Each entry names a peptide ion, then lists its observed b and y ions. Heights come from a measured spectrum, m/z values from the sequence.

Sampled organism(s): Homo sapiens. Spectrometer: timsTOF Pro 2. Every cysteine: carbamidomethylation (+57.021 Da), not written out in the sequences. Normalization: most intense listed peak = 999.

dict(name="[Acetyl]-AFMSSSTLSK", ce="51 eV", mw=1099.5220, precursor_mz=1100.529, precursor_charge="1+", peak_mz=[347.229, 448.277, 653.260, 754.308, 867.392, 954.424], ab=[607, 569, 999, 795, 263, 252], assignment=["y3+", "y4+", "b6+", "b7+", "b8+", "b9+"])

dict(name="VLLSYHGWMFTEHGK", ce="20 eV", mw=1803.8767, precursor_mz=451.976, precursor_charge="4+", peak_mz=[341.193, 571.283, 615.280, 718.352, 740.327, 796.869, 849.392, 1092.493], ab=[226, 404, 327, 194, 999, 50, 260, 220], assignment=["y3+", "y5+", "y10++", "y6+", "y12++", "y13++", "y7+", "y9+"])

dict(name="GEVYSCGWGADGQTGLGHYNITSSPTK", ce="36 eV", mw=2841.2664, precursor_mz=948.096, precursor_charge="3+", peak_mz=[286.140, 345.213, 432.245, 449.203, 519.277, 536.235, 602.801, 620.325, 696.266, 733.409, 753.287, 802.407, 830.918, 847.452, 888.432, 923.950, 939.367, 952.461, 996.388, 998.418, 1010.515, 1045.500, 1067.425, 1074.011, 1147.574, 1154.027, 1182.452, 1197.543, 1204.596, 1239.474, 1279.074, 1328.609, 1348.588, 1367.532, 1475.749], ab=[106, 400, 308, 468, 227, 719, 333, 379, 223, 450, 492, 312, 471, 184, 528, 397, 181, 999, 220, 262, 315, 414, 166, 737, 223, 889, 301, 680, 216, 198, 372, 407, 354, 145, 170], assignment=["b3+", "y3+", "y4+", "b4+", "y5+", "b5+", "y11++", "y6+", "b6+", "y7+", "b7+", "y15++", "y16++", "y8+", "y17++", "y18++", "b8+", "y19++", "b9+", "b19++", "y9+", "y20++", "b10+", "y21++", "y10+", "y22++", "b11+", "y23++", "y11+", "b12+", "y24++", "y25++", "b26++", "b13+", "y14+"])

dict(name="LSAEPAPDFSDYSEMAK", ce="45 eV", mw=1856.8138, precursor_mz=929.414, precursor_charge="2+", peak_mz=[272.160, 349.190, 401.203, 498.256, 569.293, 781.373, 928.441, 930.387, 1077.456, 1289.535, 1360.573, 1457.625, 1657.705], ab=[629, 688, 370, 851, 562, 511, 355, 807, 999, 318, 474, 437, 289], assignment=["b3+", "y3+", "b4+", "b5+", "b6+", "b8+", "b9+", "y8+", "y9+", "y11+", "y12+", "y13+", "y15+"])

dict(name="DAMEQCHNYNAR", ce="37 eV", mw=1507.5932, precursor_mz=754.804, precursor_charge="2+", peak_mz=[318.112, 360.199, 447.154, 523.262, 575.213, 637.305, 735.244, 774.364, 872.303, 934.395, 986.345, 1062.453, 1191.496, 1263.452], ab=[490, 376, 348, 469, 586, 538, 477, 999, 433, 514, 388, 429, 279, 368], assignment=["b3+", "y3+", "b4+", "y4+", "b5+", "y5+", "b6+", "y6+", "b7+", "y7+", "b8+", "y8+", "y9+", "b10+"])

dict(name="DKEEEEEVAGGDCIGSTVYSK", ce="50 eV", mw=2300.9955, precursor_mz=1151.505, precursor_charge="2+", peak_mz=[234.145, 496.277, 597.324, 631.257, 741.378, 760.300, 889.342, 988.411, 1014.492, 1059.448, 1129.519, 1243.562], ab=[999, 290, 629, 617, 999, 629, 419, 567, 684, 518, 173, 462], assignment=["y2+", "y4+", "y5+", "b5+", "y7+", "b6+", "b7+", "b8+", "y9+", "b9+", "y10+", "y12+"])

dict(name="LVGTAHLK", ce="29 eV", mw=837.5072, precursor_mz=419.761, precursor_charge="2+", peak_mz=[397.256, 468.293, 569.341, 579.325, 626.362, 725.430], ab=[779, 771, 535, 795, 999, 739], assignment=["y3+", "y4+", "y5+", "b6+", "y6+", "y7+"])

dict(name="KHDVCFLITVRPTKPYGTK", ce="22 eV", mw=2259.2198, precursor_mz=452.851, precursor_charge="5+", peak_mz=[240.632, 266.161, 320.647, 381.188, 446.250, 468.245, 480.257, 524.301, 557.789, 565.298, 573.835, 624.359, 640.287, 680.901, 693.393, 737.443, 787.356, 810.977, 900.440], ab=[571, 571, 571, 328, 542, 656, 77, 305, 447, 547, 759, 999, 328, 919, 325, 457, 225, 325, 431], assignment=["b4++", "b2+", "b5++", "b3+", "y8++", "y4+", "b4+", "y9++", "b9++", "y5+", "y10++", "y11++", "b5+", "y12++", "y6+", "y13++", "b6+", "y14++", "b7+"])